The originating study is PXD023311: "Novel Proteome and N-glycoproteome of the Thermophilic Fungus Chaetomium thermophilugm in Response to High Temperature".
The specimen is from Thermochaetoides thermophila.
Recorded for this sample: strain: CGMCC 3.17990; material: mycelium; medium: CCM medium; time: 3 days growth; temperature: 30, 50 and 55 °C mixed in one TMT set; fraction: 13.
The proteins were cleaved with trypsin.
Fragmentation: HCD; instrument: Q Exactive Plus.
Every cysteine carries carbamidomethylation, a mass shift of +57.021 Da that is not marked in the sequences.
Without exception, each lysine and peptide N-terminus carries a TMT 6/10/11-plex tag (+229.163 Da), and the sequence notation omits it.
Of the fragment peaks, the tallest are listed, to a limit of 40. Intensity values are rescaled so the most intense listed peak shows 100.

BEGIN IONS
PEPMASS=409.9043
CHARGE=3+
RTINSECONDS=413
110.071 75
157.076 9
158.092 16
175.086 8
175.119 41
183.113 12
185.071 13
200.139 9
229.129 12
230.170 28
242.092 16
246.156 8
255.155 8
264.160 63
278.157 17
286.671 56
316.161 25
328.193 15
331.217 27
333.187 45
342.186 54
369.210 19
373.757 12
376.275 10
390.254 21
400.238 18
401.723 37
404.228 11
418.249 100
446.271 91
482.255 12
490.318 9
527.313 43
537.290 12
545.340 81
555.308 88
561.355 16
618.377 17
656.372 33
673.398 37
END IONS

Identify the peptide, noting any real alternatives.
TSHQVISAR (99%)

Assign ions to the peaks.
ion	m/z
y1	175.119
y2	246.156
y3	333.187
y4	446.271
y5	545.340
y6	673.398
b1	331.217
b2	418.249
b3	555.308
b3^2	278.157
b4^2	342.186
y1-17	158.092
y2-17	229.129
y3-17	316.161
y6-17	656.372
b2-18	400.238
a2	390.254
a3	527.313
p-17^3	404.228
imm H	110.071
cleaved tag	230.170

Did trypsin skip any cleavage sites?
No missed cleavages.

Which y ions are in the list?
y1, y2, y3, y4, y5 and y6.